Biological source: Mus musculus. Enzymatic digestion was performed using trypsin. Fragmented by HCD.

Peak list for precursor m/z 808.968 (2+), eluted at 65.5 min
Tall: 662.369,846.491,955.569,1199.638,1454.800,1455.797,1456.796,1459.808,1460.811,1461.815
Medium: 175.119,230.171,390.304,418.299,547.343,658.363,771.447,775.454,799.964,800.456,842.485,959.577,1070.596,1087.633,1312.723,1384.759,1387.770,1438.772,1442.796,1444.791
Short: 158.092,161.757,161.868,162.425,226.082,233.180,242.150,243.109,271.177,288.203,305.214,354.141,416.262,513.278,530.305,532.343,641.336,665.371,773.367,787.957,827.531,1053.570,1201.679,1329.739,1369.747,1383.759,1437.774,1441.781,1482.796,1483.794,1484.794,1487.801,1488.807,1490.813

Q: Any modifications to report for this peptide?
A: Yes, this peptide carries a TMTpro tag on the N-terminus.

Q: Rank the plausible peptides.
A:
* [TMTpro]-IEDLALQNQIR (0.99)

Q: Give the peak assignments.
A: y1 = 175.119, y2 = 288.203, y3 = 416.262, y4 = 530.305, y5 = 658.363, y6 = 771.447, y7 = 842.485, y8 = 955.569, y9 = 1070.596, y10 = 1199.638, b1 = 418.299, b2 = 547.343, b3 = 662.369, b4 = 775.454, b5 = 846.491, b6 = 959.577, b7 = 1087.633, b8 = 1201.679, b9 = 1329.739, y1-17 = 158.092, y2-17 = 271.177, y4-17 = 513.278, y5-17 = 641.336, y9-17 = 1053.570, a1 = 390.304, parent-18^2 = 799.964, parent-17^2 = 800.456, int LQ = 242.150, int QN = 243.109, whole tag = 305.214

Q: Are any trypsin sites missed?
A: No, none.

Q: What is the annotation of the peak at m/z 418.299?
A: m/z 418.299 is identified as b1, representing the first residue (I), charge 1+.

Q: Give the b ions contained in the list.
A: b1, b2, b3, b4, b5, b6, b7, b8 and b9.

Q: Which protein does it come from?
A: Arf-GAP with GTPase, ANK repeat and PH domain-containing protein 3 (Agap3, Q8VHH5), residues 92 to 102.